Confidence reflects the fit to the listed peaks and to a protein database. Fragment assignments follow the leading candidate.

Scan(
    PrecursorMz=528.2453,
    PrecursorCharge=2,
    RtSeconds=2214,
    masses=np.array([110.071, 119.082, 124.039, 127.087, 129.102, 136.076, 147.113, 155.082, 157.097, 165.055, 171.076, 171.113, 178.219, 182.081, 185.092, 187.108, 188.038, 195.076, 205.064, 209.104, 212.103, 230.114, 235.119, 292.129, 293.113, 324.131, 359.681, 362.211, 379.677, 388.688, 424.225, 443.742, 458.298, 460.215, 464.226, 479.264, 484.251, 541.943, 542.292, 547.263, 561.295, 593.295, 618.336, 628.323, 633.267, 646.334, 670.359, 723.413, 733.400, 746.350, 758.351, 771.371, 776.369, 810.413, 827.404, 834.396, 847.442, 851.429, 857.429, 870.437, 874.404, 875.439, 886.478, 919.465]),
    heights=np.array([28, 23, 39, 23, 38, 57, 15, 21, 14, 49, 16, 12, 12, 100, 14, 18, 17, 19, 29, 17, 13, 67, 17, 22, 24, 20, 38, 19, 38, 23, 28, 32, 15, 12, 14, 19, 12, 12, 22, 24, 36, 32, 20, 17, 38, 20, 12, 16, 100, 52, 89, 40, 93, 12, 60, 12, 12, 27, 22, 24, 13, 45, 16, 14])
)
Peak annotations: immonium Y = 136.08, y1 = 182.08, b2 = 205.06, b3-CH4SO = 212.10, y2-H2O = 292.13, y2-NH3 = 293.11, b6 = 633.27, b7 = 746.35, b8-CH4SO = 810.41, y7-NH3 = 834.40, y7 = 851.43, b8 = 874.40
Candidate peptides:
1. GM(+15.99)ADKNIQY [99%]
Elemental formula: C44H70N12O16S
Monoisotopic mass: 1054.4753 Da
Precursor mass error: +0.7 ppm
Backbone bonds with an ion: 4 of 8
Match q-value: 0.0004
Protein: Sorting nexin-30 (SNX30, Q5VWJ9)
Organism: Homo sapiens
Order taken from the database: G1-M2, A3-N6
Another precursor seems to contribute: TQPHPNTVY, charge 2, m/z 528.76; its peaks: b2 = 230.11, b4 = 464.23, y5 = 593.30, b7 = 776.37, y7 = 827.40, b8 = 875.44

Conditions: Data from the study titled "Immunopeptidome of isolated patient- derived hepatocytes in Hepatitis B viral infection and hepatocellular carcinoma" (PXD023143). Sample species: Homo sapiens. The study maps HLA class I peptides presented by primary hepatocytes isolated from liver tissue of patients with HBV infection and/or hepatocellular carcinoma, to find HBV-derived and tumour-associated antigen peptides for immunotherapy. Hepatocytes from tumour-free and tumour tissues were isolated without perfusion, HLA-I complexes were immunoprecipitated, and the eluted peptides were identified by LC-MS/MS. Conditions of this sample: extract: HLA-I bound peptides (immunoprecipitation). No protease was added before measurement. Fragmentation: HCD; instrument: Orbitrap Fusion Lumos.